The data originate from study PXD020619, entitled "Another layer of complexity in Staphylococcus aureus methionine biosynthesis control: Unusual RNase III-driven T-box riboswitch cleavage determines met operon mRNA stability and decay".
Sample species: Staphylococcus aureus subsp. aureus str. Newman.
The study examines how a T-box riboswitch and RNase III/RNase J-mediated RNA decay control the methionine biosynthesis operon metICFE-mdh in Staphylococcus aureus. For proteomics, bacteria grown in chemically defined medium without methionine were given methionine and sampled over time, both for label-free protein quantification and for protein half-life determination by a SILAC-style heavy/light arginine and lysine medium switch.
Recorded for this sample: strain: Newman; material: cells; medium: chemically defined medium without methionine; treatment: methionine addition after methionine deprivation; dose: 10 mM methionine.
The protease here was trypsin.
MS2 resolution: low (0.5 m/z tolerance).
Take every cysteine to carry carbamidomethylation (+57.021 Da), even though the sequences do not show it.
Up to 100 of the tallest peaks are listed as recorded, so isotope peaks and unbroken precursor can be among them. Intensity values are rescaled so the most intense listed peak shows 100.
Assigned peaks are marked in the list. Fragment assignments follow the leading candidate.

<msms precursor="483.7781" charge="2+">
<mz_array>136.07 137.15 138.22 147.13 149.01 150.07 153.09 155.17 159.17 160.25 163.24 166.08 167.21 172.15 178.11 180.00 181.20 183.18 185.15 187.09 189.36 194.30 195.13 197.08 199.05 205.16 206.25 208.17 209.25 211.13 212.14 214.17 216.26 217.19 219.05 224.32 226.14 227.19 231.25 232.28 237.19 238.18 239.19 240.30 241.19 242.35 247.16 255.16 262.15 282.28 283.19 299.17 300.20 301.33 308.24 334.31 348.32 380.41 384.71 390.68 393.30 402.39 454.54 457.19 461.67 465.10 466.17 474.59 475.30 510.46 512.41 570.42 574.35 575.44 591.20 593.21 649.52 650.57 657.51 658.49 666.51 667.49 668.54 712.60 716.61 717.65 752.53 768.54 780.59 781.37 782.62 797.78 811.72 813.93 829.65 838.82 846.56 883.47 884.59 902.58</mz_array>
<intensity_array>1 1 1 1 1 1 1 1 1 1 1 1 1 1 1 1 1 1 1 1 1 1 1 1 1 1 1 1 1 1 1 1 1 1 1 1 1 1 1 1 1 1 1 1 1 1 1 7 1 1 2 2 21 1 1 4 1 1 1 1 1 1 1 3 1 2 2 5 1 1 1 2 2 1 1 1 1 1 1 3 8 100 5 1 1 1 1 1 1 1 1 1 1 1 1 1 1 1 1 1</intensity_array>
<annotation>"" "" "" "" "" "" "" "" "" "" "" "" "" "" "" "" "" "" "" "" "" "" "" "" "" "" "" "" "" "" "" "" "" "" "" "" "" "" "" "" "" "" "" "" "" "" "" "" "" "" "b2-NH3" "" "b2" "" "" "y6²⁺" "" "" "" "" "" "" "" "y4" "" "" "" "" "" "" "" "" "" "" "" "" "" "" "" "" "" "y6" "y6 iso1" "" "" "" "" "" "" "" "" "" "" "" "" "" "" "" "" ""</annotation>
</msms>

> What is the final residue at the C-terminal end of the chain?
Arginine, i.e. R.

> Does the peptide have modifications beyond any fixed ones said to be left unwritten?
Yes, it carries a heavy SILAC label on K2 and a heavy SILAC label on R8.

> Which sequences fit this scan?
  YK[Label:13C(6)15N(2)]PITNGR[Label:13C(6)15N(4)] (confident)

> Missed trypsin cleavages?
No missed cleavages.

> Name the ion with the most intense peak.
What appears at m/z 667.49 is y6, namely the last 6 residues (PITNGR), charge 1+.

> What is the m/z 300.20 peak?
The peak at m/z 300.20 is the ion b2, which here means the first 2 residues (YK), charge 1+.